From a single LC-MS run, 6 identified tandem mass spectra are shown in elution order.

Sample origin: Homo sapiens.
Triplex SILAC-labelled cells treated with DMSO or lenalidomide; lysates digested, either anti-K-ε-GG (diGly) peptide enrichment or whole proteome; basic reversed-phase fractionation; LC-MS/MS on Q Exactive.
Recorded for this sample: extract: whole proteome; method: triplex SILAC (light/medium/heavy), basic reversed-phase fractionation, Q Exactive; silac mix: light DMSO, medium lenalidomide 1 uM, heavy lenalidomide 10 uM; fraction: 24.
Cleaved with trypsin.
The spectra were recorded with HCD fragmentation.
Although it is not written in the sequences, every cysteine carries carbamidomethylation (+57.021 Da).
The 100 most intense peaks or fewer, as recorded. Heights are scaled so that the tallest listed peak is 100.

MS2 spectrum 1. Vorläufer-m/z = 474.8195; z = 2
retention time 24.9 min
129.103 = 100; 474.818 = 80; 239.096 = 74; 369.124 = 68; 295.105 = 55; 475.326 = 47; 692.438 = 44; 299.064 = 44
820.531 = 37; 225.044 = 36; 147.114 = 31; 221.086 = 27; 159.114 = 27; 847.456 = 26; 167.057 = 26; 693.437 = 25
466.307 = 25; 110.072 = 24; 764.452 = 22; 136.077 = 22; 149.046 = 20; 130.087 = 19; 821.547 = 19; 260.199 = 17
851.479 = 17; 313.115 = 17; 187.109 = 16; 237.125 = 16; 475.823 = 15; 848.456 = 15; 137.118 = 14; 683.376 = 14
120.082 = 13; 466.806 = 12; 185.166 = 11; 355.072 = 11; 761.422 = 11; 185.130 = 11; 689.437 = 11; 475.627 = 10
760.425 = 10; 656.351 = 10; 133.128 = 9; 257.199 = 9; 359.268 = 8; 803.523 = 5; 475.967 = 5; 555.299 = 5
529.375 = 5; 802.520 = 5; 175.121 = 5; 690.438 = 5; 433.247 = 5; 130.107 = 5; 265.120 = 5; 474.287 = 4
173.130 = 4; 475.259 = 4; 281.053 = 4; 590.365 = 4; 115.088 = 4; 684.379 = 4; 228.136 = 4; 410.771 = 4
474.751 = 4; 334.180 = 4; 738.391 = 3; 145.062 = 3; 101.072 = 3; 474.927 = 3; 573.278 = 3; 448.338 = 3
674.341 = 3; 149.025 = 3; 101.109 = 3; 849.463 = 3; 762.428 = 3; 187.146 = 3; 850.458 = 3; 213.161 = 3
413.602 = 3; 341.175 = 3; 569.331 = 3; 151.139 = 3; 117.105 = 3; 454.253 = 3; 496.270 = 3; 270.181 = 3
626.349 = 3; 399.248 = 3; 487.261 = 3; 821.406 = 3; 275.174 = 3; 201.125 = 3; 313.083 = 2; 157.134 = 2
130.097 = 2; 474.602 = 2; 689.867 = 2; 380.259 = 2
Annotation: 129.103 y1-H2O+; 474.818 p++; 692.438 y6+; 820.531 y7+; 147.114 y1+; 693.437 y6+ isotope; 466.307 p-NH3++; 136.077 imm Y; 130.087 y1-NH3+; 260.199 y2+; 466.806 p-NH3++ isotope; 689.437 b6+; 257.199 b2+; 359.268 y3+; 529.375 y5+; 802.520 b7+; 690.438 b6+ isotope; 433.247 YGIV internal; 130.107 y1-H2O+ isotope; 590.365 b5+; 410.771 y7++; 334.180 YGI internal; 101.109 a1+; 270.181 GIV internal
Putative IDs: {"KKYGIVLK": 0.98}
Elemental formula: C46H81N11O10
Matched intensity: 35%
Protein: General transcription factor IIF subunit 1 (GTF2F1, P35269)
Measured neutral mass: 947.624 Da

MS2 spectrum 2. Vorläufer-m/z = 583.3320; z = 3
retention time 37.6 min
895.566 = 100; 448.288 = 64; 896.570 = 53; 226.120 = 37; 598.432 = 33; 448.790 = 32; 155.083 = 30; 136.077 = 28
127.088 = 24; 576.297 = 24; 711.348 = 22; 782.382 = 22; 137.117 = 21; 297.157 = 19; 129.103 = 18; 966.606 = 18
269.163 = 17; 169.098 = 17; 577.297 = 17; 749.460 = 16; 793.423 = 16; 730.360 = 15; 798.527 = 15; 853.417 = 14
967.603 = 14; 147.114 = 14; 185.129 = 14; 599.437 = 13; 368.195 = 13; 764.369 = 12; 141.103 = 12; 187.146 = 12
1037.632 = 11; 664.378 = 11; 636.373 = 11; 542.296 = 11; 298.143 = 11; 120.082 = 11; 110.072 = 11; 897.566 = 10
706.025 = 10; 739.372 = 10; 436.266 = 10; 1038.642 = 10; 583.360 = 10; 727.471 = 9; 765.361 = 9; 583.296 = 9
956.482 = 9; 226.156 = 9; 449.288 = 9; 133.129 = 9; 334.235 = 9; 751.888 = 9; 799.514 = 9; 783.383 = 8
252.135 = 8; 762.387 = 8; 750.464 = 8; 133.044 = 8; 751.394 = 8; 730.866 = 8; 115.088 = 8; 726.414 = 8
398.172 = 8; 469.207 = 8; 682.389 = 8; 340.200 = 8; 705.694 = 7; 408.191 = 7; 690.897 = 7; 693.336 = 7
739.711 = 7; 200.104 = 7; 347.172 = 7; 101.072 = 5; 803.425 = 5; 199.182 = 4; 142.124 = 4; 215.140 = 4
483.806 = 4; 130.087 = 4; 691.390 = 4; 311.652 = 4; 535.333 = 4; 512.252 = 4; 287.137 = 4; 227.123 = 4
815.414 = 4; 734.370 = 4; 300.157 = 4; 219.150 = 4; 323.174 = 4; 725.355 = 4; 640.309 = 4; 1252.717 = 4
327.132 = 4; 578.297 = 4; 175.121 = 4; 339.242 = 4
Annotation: 895.566 y8+; 448.288 y8++; 896.570 y8+ isotope; 226.120 b3+; 598.432 y5+; 448.790 y8++ isotope; 155.083 b2+; 127.088 a2+; 711.348 b9+; 782.382 b10+; 297.157 b4+; 129.103 y1-H2O+; 966.606 y9+; 269.163 a4+; 169.098 PA internal; 853.417 b11+; 967.603 y9+ isotope; 147.114 y1+; 599.437 y5+ isotope; 368.195 b5+; 764.369 b10-H2O+; 141.103 PA-CO internal; 187.146 y3++; 1037.632 y10+; 636.373 PAEPKI internal; 298.143 PAE internal; 897.566 y8+ 2nd isotope; 1038.642 y10+ isotope; 727.471 y6+; 765.361 b10-NH3+; 226.156 PK internal; 449.288 y8++ 2nd isotope; 783.383 b10+ isotope; 726.414 y15++; 682.389 y14-NH3++; 340.200 a5+; 690.897 y14++; 693.336 b9-H2O+; 200.104 AQ internal; 101.072 imm Q; 483.806 y9++; 130.087 y1-NH3+; 287.137 GSAA internal; 227.123 b3+ isotope; 640.309 b8+; 1252.717 y13+; 339.242 PKI internal
Putative IDs: {"GPAAAQGSAAAPAEPKIIK": 0.98}
Elemental formula: C77H130N22O24
Matched intensity: 63%
Protein: Ubiquilin-2 (UBQLN2, Q9UHD9)
Measured neutral mass: 1746.974 Da

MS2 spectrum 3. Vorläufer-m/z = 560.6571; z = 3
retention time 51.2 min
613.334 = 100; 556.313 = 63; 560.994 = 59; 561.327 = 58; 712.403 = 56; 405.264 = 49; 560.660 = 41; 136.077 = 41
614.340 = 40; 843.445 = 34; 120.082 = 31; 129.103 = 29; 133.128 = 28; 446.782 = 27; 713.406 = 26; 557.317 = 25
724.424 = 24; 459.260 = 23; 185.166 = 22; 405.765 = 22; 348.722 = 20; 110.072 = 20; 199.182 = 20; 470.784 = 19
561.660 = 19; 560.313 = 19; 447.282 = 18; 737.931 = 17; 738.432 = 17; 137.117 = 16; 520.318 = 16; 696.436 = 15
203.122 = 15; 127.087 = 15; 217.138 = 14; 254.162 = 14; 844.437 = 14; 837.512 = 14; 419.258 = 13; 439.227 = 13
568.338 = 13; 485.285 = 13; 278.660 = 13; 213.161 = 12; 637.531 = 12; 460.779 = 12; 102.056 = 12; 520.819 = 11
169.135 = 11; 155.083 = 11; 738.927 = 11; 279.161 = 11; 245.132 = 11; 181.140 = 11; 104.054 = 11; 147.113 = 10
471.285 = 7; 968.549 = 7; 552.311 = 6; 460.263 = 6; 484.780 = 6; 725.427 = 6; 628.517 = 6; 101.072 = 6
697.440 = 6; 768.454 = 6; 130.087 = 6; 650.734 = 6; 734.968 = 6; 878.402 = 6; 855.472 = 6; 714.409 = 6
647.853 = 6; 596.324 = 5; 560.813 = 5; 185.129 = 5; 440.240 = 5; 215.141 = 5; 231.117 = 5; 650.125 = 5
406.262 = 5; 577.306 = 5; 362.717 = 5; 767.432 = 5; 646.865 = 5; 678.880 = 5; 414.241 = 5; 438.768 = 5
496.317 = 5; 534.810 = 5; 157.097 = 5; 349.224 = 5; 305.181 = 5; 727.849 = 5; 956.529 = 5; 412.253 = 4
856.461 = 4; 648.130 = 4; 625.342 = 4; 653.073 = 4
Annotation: 613.334 y7+; 556.313 y6+; 712.403 y8+; 614.340 y7+ isotope; 843.445 y9+; 129.103 y1-H2O+; 713.406 y8+ isotope; 557.317 y6+ isotope; 724.424 b6+; 459.260 y5+; 696.436 a6+; 254.162 b2+; 837.512 b7+; 419.258 b7++; 568.338 b4+; 278.660 y6++; 104.054 imm M; 147.113 y1+; 968.549 b8+; 460.263 y5+ isotope; 484.780 b8++; 725.427 b6+ isotope; 697.440 a6+ isotope; 130.087 y1-NH3+; 714.409 y8+ 2nd isotope; 440.240 b3+; 362.717 b6++; 767.432 b15++; 414.241 y13+++; 305.181 y3+; 956.529 y10+; 412.253 a3+
Putative IDs: {"RPWKGVLMVGPPGTGK": 0.99}
Elemental formula: C77H126N22O18S
Matched intensity: 39%
Measured neutral mass: 1678.949 Da

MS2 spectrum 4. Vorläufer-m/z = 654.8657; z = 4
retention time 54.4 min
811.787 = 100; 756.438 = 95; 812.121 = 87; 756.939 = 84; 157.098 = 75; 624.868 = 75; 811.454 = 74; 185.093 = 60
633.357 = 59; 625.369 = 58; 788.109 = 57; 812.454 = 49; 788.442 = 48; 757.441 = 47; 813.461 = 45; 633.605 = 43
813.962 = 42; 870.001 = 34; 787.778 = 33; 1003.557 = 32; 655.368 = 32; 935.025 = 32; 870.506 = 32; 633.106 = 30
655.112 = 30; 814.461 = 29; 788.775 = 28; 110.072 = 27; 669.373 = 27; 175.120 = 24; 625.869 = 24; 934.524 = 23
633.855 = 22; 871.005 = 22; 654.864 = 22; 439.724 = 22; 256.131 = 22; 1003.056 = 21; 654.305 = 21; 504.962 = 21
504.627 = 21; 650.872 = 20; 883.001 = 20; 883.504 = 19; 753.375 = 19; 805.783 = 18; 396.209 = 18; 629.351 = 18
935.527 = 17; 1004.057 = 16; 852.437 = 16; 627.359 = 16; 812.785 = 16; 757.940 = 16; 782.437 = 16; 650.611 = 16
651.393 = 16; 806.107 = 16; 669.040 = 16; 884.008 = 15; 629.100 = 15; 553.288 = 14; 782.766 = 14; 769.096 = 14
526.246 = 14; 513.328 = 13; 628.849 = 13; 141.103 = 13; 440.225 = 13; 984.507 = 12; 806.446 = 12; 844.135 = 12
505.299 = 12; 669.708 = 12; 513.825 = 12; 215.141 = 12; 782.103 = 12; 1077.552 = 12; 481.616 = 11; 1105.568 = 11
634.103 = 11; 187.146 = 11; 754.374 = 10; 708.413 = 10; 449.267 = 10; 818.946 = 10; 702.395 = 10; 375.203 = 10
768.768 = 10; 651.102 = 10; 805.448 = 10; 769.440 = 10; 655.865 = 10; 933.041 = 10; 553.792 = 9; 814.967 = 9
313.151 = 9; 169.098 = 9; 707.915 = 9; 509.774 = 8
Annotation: 811.787 y21+++ isotope; 756.438 y12++; 812.121 y21+++ 2nd isotope; 756.939 y12++ isotope; 157.098 a2+; 811.454 y21+++; 185.093 b2+; 633.357 y22++++ isotope; 788.109 y20+++ isotope; 812.454 y21+++ 3rd isotope; 788.442 y20+++ 2nd isotope; 757.441 y12++ 2nd isotope; 633.605 y22++++ 2nd isotope; 870.001 y14++; 787.778 y20+++; 1003.557 y16++ isotope; 655.368 p++++ 2nd isotope; 935.025 y15++ isotope; 870.506 y14++ isotope; 633.106 y22++++; 655.112 p++++ isotope; 788.775 y20+++ 3rd isotope; 110.072 imm H; 669.373 y16+++ isotope; 175.120 y1+; 934.524 y15++; 633.855 y22++++ 3rd isotope; 871.005 y14++ 2nd isotope; 654.864 p++++; 439.724 b9++; 256.131 b3+; 1003.056 y16++; 504.962 y12+++ isotope; 504.627 y12+++; 935.527 y15++ 2nd isotope; 1004.057 y16++ 2nd isotope; 757.940 y12++ 3rd isotope; 650.611 p-NH3++++; 669.040 y16+++; 553.288 b11++; 769.096 y19+++ isotope; 513.328 y8++; 141.103 PA-CO internal; 440.225 b9++ isotope; 505.299 y12+++ 2nd isotope; 669.708 y16+++ 2nd isotope; 513.825 y8++ isotope; 1105.568 b11+; 708.413 y11++ isotope; 375.203 b8++; 768.768 y19+++; 553.792 b11++ isotope; 313.151 b4+; 169.098 PA internal; 707.915 y11++
Putative IDs: {"SPAGSIVHELNPNFQPPKRPFKR": 0.99}
Elemental formula: C119H186N36O31
Matched intensity: 68%
Protein: Asparagine--tRNA ligase, cytoplasmic (NARS1, O43776)
Measured neutral mass: 2615.434 Da

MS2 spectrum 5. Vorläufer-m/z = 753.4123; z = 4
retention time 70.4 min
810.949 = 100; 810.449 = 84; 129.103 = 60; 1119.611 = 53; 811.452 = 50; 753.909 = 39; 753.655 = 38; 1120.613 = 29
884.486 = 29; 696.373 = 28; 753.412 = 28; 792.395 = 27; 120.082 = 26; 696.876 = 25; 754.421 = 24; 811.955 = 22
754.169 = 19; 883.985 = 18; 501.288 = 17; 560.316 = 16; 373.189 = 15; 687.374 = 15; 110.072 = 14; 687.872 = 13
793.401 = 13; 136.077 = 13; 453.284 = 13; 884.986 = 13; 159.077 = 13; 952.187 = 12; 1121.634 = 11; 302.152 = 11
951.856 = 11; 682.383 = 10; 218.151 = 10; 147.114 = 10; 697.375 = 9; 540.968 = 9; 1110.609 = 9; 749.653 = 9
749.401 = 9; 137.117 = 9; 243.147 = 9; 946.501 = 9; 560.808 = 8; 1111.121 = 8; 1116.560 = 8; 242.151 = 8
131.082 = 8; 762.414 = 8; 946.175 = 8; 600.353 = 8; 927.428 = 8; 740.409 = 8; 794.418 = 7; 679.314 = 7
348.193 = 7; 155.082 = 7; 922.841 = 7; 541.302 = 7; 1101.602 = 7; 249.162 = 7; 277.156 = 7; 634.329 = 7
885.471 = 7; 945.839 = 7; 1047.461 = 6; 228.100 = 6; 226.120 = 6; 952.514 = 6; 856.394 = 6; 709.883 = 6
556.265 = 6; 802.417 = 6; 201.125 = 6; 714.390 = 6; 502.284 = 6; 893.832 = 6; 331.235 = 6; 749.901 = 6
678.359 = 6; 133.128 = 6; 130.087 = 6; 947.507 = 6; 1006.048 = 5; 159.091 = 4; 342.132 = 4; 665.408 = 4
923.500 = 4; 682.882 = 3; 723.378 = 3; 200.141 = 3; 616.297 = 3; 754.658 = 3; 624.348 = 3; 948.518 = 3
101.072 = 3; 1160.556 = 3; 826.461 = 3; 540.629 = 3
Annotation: 810.949 y15++ isotope; 810.449 y15++; 129.103 y1-H2O+; 1119.611 y10+; 811.452 y15++ 2nd isotope; 1120.613 y10+ isotope; 884.486 y16++ isotope; 696.373 b13++; 753.412 p++++; 792.395 b8+; 120.082 imm F; 696.876 b13++ isotope; 811.955 y15++ 3rd isotope; 883.985 y16++; 501.288 PGFAK internal; 560.316 y10++; 373.189 PGFA internal; 687.374 b13-H2O++; 687.872 b13-H2O++ isotope; 793.401 b8+ isotope; 136.077 imm Y; 453.284 PLNK internal; 884.986 y16++ 2nd isotope; 159.077 b2+; 302.152 FPG internal; 218.151 y2+; 147.114 y1+; 697.375 b13++ 2nd isotope; 1116.560 b11+; 131.082 a2+; 600.353 PLNKF internal; 740.409 y20+++; 679.314 b7+; 1101.602 y10-H2O+; 228.100 b3-H2O+; 201.125 y2-NH3+; 331.235 y3+; 130.087 y1-NH3+; 200.141 y2-H2O+; 624.348 y11++; 101.072 imm Q; 540.629 y15+++
Putative IDs: {"ASSSSMKIPLNKFPGFAKPGTEQYLLAK": 0.90}
Elemental formula: C138H220N34O39S
Matched intensity: 63%
Protein: Sorting nexin-9 (SNX9, Q9Y5X1)
Measured neutral mass: 3009.620 Da

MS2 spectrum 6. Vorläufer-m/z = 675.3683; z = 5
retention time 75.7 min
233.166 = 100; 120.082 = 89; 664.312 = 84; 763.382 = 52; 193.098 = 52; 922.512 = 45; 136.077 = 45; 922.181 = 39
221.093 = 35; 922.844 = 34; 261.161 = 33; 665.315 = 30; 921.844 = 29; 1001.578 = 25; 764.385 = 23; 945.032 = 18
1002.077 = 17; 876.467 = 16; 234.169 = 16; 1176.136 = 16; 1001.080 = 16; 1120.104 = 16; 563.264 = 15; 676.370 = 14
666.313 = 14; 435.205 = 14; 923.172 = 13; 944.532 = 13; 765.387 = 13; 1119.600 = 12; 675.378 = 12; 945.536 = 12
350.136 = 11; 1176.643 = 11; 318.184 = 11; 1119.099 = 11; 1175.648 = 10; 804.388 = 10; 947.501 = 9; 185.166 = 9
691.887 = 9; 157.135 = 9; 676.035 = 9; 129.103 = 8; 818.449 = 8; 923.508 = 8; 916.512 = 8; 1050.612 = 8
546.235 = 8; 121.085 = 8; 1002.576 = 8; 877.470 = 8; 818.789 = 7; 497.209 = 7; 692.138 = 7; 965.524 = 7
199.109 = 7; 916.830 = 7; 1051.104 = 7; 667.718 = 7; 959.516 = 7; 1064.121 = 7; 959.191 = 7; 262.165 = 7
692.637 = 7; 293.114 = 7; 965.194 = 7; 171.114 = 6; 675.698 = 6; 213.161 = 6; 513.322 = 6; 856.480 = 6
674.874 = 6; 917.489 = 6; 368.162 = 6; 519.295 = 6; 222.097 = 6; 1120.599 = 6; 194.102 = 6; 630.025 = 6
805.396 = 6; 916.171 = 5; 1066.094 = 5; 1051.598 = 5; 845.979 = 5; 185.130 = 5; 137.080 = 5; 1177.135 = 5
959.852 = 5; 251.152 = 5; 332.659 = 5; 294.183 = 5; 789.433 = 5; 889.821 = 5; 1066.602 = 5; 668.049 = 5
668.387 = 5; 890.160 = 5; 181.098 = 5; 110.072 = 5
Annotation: 233.166 a2+; 120.082 imm F; 664.312 y5+; 763.382 y6+; 193.098 GY-CO internal; 922.512 y23+++ 2nd isotope; 136.077 imm Y; 922.181 y23+++ isotope; 221.093 GY internal; 922.844 y23+++ 3rd isotope; 261.161 b2+; 665.315 y5+ isotope; 921.844 y23+++; 764.385 y6+ isotope; 876.467 y7+; 234.169 a2+ isotope; 563.264 y4+; 666.313 y5+ 2nd isotope; 435.205 y3+; 765.387 y6+ 2nd isotope; 350.136 GYE internal; 318.184 b3+; 947.501 y8+; 185.166 LV-CO internal; 157.135 AL-CO internal; 129.103 y1-H2O+; 546.235 y4-NH3+; 121.085 imm F isotope; 877.470 y7+ isotope; 497.209 FGYE internal; 199.109 PT internal; 262.165 b2+ isotope; 293.114 YE internal; 171.114 PT-CO internal; 213.161 LV internal; 368.162 FGY internal; 222.097 GY internal isotope; 194.102 GY-CO internal isotope; 185.130 AL internal; 137.080 imm Y isotope; 332.659 y5++; 181.098 PT-H2O internal
Putative IDs: {"LFGYEPTIYYPKRPNKPLFTALVTQCQK": 0.99}
Elemental formula: C159H242N38O41S
Matched intensity: 66%
Protein: NAD(P)H-hydrate epimerase (NAXE, Q8NCW5)
Measured neutral mass: 3371.805 Da